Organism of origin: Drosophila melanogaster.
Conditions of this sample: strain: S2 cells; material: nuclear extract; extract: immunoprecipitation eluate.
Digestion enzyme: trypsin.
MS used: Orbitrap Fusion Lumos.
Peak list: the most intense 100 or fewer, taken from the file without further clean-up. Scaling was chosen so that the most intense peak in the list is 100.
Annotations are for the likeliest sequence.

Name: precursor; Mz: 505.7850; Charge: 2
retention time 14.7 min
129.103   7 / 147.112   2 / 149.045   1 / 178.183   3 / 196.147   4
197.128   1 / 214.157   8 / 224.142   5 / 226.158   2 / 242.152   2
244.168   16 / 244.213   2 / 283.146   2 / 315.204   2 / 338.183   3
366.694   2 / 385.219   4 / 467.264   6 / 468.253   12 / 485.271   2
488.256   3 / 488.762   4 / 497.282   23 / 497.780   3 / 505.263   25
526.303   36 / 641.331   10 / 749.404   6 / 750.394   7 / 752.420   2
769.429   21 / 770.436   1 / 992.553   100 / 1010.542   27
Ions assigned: 147.112 is y1 | 244.168 is y2 | 315.204 is y3 | 526.303 is y5 | 641.331 is y6 | 769.429 is y7 | 385.219 is y7 2+ | 242.152 is b2 | 485.271 is b4 | 129.103 is y1-H2O | 226.158 is y2-H2O | 224.142 is b2-H2O | 467.264 is b4-H2O | 468.253 is b4-NH3 | 749.404 is b7-H2O | 750.394 is b7-NH3 | 214.157 is a2 | 497.282 is precursor-NH3 2+ | 497.780 is precursor-NH3 2+ M+1 | 770.436 is y7 M+1
Candidate peptides:
#1 QIKDPNAPK 99%
Mods: none; Monoisotopic mass: 1009.5556 Da; Intensity explained: 49%; Bond coverage: 6 of 8; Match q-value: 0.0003; Measured neutral mass: 1009.555 Da